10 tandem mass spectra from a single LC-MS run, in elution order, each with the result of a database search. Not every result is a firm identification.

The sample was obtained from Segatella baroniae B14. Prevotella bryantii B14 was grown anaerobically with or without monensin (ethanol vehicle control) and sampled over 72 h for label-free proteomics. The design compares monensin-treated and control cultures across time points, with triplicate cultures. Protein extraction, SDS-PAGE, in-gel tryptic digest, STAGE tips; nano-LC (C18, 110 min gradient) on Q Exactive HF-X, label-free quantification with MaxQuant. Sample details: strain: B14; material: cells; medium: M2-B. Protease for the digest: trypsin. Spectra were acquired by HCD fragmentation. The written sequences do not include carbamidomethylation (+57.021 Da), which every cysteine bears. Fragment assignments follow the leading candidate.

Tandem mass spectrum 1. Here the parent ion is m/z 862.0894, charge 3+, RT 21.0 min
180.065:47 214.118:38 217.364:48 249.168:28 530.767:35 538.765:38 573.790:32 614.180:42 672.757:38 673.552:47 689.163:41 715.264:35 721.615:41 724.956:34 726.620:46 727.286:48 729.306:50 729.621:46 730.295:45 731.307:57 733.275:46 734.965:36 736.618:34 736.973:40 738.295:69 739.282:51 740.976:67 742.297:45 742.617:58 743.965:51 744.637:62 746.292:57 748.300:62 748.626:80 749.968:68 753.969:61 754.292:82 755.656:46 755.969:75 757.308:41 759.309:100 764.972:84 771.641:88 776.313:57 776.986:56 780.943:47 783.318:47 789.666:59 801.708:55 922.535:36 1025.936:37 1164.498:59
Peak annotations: no assignments
Sequence: unknown

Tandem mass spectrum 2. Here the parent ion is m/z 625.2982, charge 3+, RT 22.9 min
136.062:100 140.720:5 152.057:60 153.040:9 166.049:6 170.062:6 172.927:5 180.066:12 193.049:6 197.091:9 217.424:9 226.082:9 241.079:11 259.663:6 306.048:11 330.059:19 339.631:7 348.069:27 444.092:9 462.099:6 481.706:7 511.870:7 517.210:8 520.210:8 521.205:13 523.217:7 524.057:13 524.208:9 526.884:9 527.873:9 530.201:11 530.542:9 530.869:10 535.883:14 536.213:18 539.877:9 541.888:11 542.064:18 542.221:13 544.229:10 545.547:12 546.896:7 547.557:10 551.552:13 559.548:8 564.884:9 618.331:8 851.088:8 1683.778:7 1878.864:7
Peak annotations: no assignments
Sequence: not identified

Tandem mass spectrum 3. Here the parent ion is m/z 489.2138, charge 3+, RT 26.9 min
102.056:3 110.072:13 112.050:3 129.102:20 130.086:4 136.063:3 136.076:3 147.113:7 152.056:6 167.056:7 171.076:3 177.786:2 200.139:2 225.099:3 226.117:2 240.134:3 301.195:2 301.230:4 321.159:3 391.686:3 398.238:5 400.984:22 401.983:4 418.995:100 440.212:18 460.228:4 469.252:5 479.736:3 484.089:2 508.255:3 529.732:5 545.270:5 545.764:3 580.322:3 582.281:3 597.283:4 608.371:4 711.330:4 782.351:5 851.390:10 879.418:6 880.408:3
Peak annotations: no assignments
Sequence: unidentified

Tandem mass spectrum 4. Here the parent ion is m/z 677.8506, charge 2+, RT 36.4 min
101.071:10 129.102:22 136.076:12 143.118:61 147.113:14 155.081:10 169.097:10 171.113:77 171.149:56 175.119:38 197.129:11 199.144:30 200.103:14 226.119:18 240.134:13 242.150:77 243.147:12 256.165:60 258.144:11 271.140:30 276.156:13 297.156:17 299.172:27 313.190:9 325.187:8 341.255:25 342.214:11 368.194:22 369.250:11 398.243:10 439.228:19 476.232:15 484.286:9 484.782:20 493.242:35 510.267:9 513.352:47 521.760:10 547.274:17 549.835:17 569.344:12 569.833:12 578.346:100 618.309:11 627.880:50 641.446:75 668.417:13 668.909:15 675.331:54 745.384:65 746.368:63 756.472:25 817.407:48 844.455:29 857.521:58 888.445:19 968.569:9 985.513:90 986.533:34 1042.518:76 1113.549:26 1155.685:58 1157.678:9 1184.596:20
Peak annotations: no assignments
Sequence: no confident match
A peptide near this m/z would explain some peaks: VVGLQTDKPLKR [z=2] - y1 = 175.119 | b2 = 199.144 | b3 = 256.165 | b4 = 369.250 | y4 = 513.352 | y5 = 641.446 | y6 = 756.472 | y7 = 857.521 | y10 = 1155.685

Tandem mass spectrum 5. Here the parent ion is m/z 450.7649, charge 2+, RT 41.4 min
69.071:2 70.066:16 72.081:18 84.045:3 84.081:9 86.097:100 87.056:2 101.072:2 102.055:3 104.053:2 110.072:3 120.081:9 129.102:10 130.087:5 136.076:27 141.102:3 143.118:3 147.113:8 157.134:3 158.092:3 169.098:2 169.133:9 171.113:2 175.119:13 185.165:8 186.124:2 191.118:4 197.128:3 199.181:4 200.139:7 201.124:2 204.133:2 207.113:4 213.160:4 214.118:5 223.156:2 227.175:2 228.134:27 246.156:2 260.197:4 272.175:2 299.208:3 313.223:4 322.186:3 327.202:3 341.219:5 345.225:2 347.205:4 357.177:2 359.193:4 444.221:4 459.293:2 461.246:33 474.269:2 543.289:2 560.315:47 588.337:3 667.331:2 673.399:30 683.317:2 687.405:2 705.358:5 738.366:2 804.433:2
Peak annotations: y1 = 175.119 | y2 = 246.156 | y3 = 347.205 | y4 = 461.246 | y5 = 560.315 | y6 = 673.399 | b3 = 228.134 | b4 = 341.219 | y1-NH3 = 158.092 | y4-NH3 = 444.221 | y5-NH3 = 543.289 | a2 = 87.056 | a3 = 200.139 | a4 = 313.223 | int GI-CO = 143.118 | int GI = 171.113 | int LV-CO = 185.165 | int VN-CO = 186.124 | int IL-CO = 199.181 | int LV = 213.160 | int VN = 214.118 | int IL = 227.175 | int LVN = 327.202 | Imm-V = 72.081 | Imm-L/I = 86.097
Sequence: GGILVNTAR (fairly high)
Chemical formula: C38H69N13O12; Mass error: -4.0 ppm

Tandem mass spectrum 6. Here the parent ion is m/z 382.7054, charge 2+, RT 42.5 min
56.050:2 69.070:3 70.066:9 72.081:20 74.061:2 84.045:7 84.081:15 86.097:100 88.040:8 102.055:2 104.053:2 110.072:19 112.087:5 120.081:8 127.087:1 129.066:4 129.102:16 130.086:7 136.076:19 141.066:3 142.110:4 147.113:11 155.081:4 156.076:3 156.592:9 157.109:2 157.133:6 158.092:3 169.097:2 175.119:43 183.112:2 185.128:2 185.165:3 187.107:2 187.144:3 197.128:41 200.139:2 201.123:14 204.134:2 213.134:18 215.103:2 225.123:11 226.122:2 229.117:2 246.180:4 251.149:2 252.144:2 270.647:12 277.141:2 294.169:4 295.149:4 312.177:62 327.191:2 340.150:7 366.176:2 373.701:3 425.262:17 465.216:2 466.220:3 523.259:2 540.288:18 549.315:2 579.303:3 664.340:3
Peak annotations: no assignments
Sequence: unassigned

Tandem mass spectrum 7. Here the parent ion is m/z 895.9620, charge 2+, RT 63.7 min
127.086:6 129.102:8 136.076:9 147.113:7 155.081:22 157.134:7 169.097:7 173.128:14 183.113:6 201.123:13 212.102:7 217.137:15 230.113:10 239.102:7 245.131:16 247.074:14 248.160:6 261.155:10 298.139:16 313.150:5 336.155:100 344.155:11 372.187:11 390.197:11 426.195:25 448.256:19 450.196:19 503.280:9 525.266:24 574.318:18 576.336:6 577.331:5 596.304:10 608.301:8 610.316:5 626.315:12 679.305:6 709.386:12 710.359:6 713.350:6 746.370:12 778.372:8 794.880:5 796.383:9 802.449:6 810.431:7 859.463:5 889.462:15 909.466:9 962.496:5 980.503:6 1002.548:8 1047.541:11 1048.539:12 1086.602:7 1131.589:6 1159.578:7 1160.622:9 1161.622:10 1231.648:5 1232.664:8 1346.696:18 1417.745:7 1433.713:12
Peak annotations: y1 = 147.113 | y8 = 889.462 | y9 = 1002.548 | y10 = 1131.589 | y13 = 1433.713 | b2 = 245.131 | y1-H2O = 129.102 | a2 = 217.137
Sequence: MLISSQELGSQEEVLK (fairly high)
Chemical formula: C76H131N19O28S; Mass error: -2.1 ppm

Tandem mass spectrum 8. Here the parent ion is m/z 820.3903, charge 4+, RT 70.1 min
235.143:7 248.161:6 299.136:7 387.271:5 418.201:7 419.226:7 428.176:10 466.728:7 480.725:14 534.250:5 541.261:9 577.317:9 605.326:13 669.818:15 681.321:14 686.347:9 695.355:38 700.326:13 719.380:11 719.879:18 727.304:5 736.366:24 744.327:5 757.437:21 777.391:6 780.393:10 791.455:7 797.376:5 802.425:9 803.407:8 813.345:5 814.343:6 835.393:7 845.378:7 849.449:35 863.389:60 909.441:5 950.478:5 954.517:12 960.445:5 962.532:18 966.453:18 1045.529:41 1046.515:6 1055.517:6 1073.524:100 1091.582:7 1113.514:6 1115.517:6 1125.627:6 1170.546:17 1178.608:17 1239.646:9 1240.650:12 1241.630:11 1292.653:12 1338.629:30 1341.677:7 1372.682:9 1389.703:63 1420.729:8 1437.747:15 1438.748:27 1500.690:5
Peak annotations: no assignments
Sequence: unknown

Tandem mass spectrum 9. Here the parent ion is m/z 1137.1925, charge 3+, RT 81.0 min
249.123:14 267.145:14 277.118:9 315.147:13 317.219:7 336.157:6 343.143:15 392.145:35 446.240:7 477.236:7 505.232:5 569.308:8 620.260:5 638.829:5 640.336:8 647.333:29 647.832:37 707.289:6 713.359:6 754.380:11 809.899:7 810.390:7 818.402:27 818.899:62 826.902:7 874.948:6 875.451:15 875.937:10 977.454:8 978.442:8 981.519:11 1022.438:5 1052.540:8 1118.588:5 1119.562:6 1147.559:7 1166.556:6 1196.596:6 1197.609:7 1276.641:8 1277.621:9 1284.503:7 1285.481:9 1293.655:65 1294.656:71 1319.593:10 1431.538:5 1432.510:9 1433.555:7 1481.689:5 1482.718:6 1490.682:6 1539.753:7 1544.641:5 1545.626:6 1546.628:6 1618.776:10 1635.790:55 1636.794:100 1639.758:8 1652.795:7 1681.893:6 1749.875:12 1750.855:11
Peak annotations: no assignments
Sequence: unknown
A peptide near this m/z would explain some peaks: FEDIDSFEDADMLLLPGGM[+15.9949]PGSANLNAHDGLK [z=3] - b2 = 277.118 | y3 = 317.219 | b3 = 392.145 | b4 = 505.232 | y5 = 569.308 | b5 = 620.260 | b6 = 707.289 | y7 = 754.380 | y12 = 1196.596 | y13 = 1293.655

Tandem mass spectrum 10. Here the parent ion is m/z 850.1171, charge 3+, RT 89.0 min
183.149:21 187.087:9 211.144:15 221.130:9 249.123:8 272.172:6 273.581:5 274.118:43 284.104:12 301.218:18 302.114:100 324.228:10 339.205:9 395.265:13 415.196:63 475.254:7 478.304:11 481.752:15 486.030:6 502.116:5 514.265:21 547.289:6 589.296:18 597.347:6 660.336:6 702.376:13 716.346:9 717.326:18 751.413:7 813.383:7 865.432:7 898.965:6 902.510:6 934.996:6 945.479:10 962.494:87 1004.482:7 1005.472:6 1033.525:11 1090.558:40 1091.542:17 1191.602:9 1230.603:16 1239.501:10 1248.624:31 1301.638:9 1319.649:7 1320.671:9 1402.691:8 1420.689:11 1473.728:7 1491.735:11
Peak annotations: no assignments
Sequence: no peptide assigned